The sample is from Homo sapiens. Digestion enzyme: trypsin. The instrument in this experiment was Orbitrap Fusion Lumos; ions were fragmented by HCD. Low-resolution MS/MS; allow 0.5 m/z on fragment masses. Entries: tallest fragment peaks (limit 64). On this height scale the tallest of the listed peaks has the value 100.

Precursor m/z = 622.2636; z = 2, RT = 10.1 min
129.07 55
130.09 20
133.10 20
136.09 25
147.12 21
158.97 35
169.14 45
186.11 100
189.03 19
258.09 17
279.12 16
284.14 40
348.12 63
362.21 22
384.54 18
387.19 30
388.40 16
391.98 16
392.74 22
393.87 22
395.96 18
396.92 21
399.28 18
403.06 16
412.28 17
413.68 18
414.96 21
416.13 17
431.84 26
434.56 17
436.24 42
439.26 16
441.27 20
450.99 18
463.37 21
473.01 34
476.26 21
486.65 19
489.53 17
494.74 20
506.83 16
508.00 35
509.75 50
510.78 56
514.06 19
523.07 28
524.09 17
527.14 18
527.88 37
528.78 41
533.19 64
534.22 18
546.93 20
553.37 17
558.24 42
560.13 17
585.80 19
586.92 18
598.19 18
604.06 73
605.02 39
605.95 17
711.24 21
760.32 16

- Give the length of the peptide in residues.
  10 residues long.

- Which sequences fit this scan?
  GEC(cam)HNIPC(cam)EK 0.99

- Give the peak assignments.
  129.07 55 y(1)-H2O
130.09 20 ?
133.10 20 ?
136.09 25 ?
147.12 21 y(1)
158.97 35 a(2)
169.14 45 b(2)-H2O
186.11 100 ?
189.03 19 ?
258.09 17 y(2)-H2O
279.12 16 ?
284.14 40 ?
348.12 63 ?
362.21 22 ?
384.54 18 ?
387.19 30 ?
388.40 16 ?
391.98 16 ?
392.74 22 ?
393.87 22 ?
395.96 18 ?
396.92 21 ?
399.28 18 ?
403.06 16 ?
412.28 17 ?
413.68 18 ?
414.96 21 ?
416.13 17 ?
431.84 26 ?
434.56 17 ?
436.24 42 y(3)
439.26 16 ?
441.27 20 ?
450.99 18 ?
463.37 21 ?
473.01 34 ?
476.26 21 ?
486.65 19 ?
489.53 17 ?
494.74 20 ?
506.83 16 ?
508.00 35 ?
509.75 50 ?
510.78 56 ?
514.06 19 ?
523.07 28 ?
524.09 17 ?
527.14 18 ?
527.88 37 ?
528.78 41 ?
533.19 64 y(4)
534.22 18 y(4) isotope
546.93 20 ?
553.37 17 ?
558.24 42 ?
560.13 17 ?
585.80 19 ?
586.92 18 ?
598.19 18 b(5)
604.06 73 ?
605.02 39 ?
605.95 17 ?
711.24 21 b(6)
760.32 16 y(6)

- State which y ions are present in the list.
  y1, y3, y4 and y6.

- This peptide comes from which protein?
  Pyrin and HIN domain-containing protein 1 (PYHIN1, Q6K0P9), residues 359 to 368.